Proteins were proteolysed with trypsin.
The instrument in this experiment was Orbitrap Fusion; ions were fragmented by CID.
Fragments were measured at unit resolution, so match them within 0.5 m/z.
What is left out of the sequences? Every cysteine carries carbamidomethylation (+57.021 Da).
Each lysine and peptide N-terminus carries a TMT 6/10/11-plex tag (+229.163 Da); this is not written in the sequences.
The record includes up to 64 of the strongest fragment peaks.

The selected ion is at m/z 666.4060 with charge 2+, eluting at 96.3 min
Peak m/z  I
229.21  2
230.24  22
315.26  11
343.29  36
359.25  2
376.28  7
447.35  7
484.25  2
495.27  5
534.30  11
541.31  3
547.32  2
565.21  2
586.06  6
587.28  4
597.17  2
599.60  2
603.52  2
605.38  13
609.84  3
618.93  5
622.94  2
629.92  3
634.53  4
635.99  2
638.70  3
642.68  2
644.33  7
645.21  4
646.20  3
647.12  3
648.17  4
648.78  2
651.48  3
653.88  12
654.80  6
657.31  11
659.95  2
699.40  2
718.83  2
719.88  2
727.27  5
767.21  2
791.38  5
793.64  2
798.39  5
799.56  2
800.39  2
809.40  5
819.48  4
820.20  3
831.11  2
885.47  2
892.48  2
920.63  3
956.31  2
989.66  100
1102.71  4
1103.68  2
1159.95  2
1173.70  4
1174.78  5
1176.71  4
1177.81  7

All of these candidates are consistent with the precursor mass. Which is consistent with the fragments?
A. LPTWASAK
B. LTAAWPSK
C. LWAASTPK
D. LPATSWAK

A

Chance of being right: 99%
Fragment matches: a1 = 315.26 | b1 = 343.29 | y1-NH3 = 359.25 | y1 = 376.28 | y2 = 447.35 | y7++ = 495.27 | y3 = 534.30 | b3 = 541.31 | y4 = 605.38 | prec-H2O++ = 657.31 | a4 = 699.40 | y5 = 791.38 | b5 = 798.39 | b5 M+1 = 799.56 | b6 = 885.47 | y6 = 892.48 | y7 = 989.66